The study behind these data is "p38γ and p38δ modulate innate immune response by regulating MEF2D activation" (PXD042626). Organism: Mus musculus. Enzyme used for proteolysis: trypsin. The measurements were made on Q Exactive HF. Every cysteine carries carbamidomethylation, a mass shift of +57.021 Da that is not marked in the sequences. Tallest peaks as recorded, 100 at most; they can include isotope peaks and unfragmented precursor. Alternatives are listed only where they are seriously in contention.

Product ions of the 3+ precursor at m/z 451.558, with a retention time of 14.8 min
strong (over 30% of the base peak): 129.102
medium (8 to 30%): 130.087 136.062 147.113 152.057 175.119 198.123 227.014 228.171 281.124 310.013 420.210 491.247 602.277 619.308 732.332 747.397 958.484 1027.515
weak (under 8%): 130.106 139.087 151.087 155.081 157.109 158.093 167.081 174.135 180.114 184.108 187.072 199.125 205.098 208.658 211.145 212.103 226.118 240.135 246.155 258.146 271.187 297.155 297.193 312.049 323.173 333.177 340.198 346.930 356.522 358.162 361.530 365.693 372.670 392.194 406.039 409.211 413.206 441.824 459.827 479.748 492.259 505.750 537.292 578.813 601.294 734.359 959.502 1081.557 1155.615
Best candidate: VKS[Phospho]PNKQASGEK, probability 0.99
Modified residues: phosphorylation on S3
Molecular formula: C53H94N17O22P
Taxon: Mus musculus
Residues whose order the peaks leave open: V1-K2, P4-N5, G10-E11
Ions assigned: 129.102 y1-H2O | 491.247 y5 | 602.277 y6-NH3 | 147.113 y1 | 420.210 y4 | 1027.515 y10-H3PO4 | 130.087 y1-NH3 | 747.397 y7 | 958.484 y9 | 228.171 b2 | 619.308 y6 | 333.177 y3 | 1155.615 y11-H3PO4 | 601.294 y6-H2O | 340.198 PNK internal | 258.146 y2-H2O | 297.193 b3-H3PO4 | 734.359 b6 | 479.748 y9++ | 365.693 y7-NH3++ | 211.145 b2-NH3 | 130.106 y1-H2O isotope